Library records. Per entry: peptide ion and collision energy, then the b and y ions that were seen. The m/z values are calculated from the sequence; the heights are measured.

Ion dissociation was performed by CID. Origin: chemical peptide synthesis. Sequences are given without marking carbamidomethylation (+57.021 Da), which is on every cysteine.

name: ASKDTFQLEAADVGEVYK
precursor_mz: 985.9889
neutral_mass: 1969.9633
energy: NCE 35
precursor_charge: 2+
mz: [1824.865,1812.901,1684.807,1661.802,1569.780,1562.733,1468.732,1433.691,1376.669,1321.663,1277.601,1193.605,1162.574,1091.537,1080.521,1020.500,951.478,950.470,912.936,906.954,891.457,880.441,831.404,809.404,785.393,778.373,717.349,694.377,688.838,661.335,650.314,639.304,597.306,595.309,546.272,538.287,503.246,476.243,409.245,402.198,310.176,287.171]
intensity: [38,3,159,125,180,103,221,44,249,336,607,688,264,275,848,296,941,57,35,429,354,851,30,427,103,242,51,1000,15,8,177,17,56,383,12,47,85,8,121,142,116,13]
ion: ["b17","y16","y15","b16","y14","b15","y13","b14","b13","y12","b12","y11","b11","b10","y10","b9","y9","y17^2+","b17^2+","y16^2+","b8","y8","b16^2+","y7","y14^2+","b7","b14^2+","y6","b13^2+","y12^2+","b6","b12^2+","y11^2+","y5","b10^2+","y4","b5","y9^2+","y3","b4","y2","b3"]

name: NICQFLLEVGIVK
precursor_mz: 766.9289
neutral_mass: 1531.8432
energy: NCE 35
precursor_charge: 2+
mz: [1418.808,1386.745,1305.724,1287.677,1174.593,1145.693,1117.571,1018.503,1017.634,889.460,870.566,776.376,757.482,709.907,663.292,653.365,644.398,573.350,516.224,515.355,509.321,416.287,388.165,379.245,359.265,246.181,228.134]
intensity: [3,57,546,116,36,467,109,280,775,50,400,34,651,189,128,1000,434,20,107,147,5,180,177,6,36,39,52]
ion: ["y12","b12","y11","b11","b10","y10","b9","b8","y9","b7","y8","b6","y7","y12^2+","b5","y11^2+","y6","y10^2+","b4","y5","y9^2+","y4","b3","y7^2+","y3","y2","b2"]

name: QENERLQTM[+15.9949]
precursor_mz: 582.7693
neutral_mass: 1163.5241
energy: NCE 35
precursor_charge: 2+
mz: [1036.473,999.485,907.430,898.438,793.387,770.379,664.345,657.295,518.740,508.244,501.194,500.246,454.219,397.197,395.159,385.693,372.151,332.676,329.151,267.101,258.108,166.053]
intensity: [13,215,302,517,86,188,277,86,50,256,81,133,75,3,183,3,12,3,2,1000,103,56]
ion: ["y8","b8","y7","b7","y6","b6","y5","b5","y8^2+","y4","b4","b8^2+","y7^2+","y6^2+","y3","b6^2+","b3","y5^2+","b5^2+","y2","b2","y1"]

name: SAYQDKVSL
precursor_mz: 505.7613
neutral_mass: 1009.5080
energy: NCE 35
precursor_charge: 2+
mz: [923.483,879.421,852.446,792.389,693.320,689.383,565.225,561.324,462.245,450.198,446.297,440.214,426.727,396.698,347.164,345.195,322.140,318.202,281.166,223.652,219.134,159.076]
intensity: [2,295,180,607,73,205,48,216,23,55,48,156,1000,12,3,5,90,26,1,1,324,35]
ion: ["y8","b8","y7","b7","b6","y6","b5","y5","y8^2+","b4","y4","b8^2+","y7^2+","b7^2+","b6^2+","y6^2+","b3","y3","y5^2+","y4^2+","y2","b2"]

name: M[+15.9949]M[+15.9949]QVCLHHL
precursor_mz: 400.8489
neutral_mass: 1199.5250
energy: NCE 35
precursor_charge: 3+
mz: [932.379,795.320,778.403,682.236,679.334,535.222,527.252,522.205,519.304,466.693,453.734,423.137,406.220,389.705,340.171,295.078,269.161,260.156,135.084,132.102]
intensity: [15,6,8,66,106,330,132,213,280,24,266,73,89,1000,222,96,157,55,3,48]
ion: ["b7","b6","y6","b5","y5","b8^2+","y8^2+","b4","y4","b7^2+","y7^2+","b3","y3","y6^2+","y5^2+","b2","y2","y4^2+","y2^2+","y1"]